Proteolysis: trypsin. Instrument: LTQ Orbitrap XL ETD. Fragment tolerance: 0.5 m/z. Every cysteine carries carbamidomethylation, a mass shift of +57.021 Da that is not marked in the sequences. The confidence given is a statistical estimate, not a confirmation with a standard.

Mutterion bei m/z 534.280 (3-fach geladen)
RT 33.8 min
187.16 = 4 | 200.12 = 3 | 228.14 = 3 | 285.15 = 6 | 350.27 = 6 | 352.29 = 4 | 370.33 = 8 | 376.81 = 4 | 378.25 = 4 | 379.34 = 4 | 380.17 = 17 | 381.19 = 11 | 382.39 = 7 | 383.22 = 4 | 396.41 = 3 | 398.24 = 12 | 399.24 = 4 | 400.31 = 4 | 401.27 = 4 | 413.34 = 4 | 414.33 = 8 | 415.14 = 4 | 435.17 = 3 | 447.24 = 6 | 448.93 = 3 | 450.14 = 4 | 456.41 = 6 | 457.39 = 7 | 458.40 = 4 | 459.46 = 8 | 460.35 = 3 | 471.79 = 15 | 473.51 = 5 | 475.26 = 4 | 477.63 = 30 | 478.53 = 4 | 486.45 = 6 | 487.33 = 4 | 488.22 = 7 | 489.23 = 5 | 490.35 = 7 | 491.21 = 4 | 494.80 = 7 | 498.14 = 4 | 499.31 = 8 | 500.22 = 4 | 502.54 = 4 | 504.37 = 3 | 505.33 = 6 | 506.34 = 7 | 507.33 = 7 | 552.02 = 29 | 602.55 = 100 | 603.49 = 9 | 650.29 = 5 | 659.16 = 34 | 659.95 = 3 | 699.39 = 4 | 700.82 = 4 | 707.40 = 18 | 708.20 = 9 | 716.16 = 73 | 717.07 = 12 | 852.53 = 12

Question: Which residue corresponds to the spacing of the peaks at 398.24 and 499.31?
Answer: It works out to 101.07, which fits threonine (T) (residue mass 101.05).

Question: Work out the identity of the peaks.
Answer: y6 699.39; y8 2+ +CE 494.80; y9 2+ +N 552.02; y10 2+ +T 602.55; y11 2+ +L 659.16; y12 2+ +N 716.16; y12 3+ 477.63; b3 +GLN 285.15; b4 +L 398.24; b5 +T 499.31; b4-H2O 380.17; b4 M+1 399.24; b5 M+1 500.22

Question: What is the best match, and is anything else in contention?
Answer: GLNLTNCEGRPLTR
Posterior probability: 99%

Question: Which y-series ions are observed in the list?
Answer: y6, y8, y9, y10, y11 and y12.